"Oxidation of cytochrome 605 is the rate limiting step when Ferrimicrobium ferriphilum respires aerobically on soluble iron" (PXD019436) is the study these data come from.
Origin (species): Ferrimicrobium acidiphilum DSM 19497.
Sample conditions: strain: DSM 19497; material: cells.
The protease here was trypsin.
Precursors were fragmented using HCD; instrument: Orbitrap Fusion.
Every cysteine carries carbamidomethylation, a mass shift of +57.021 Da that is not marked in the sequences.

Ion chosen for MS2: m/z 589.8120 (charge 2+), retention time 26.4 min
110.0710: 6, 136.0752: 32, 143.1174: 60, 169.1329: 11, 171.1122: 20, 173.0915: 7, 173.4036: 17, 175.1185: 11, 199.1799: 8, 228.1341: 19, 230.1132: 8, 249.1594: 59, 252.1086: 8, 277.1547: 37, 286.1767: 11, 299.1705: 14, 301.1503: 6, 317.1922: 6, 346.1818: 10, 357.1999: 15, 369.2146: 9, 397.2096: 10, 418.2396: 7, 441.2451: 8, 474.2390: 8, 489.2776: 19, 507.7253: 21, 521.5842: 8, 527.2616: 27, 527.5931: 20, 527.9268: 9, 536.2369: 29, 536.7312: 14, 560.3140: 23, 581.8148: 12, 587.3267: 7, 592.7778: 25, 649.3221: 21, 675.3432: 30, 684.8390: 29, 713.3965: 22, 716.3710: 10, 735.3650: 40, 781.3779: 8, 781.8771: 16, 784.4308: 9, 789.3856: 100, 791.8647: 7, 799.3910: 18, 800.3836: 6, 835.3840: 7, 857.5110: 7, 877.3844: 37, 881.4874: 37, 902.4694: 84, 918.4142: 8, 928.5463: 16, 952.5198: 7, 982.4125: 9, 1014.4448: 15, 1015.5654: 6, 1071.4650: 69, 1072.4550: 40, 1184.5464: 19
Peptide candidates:
#1 YLINDAATAAR (99%)
Bond coverage: 8 of 10 | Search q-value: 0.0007 | From protein: Putative adenylyltransferase/sulfurtransferase MoeZ (moeZ, A0A0D8FYZ0) | Precursor neutral mass: 1177.609 Da | Residues the ladder does not order: Y1-L2
Fragment annotation:
- 175.1185: y1
- 317.1922: y3
- 418.2396: y4
- 489.2776: y5
- 560.3140: y6
- 675.3432: y7
- 789.3856: y8
- 902.4694: y9
- 277.1547: b2
- 249.1594: a2
- 136.0752: imm. Y
Probable second peptide in the scan: AVQTALIGHCELQGNR (3+, m/z 589.64): b2 171.1122, b3 299.1705, y3 346.1818, y4 474.2390, y5 587.3267, y6 716.3710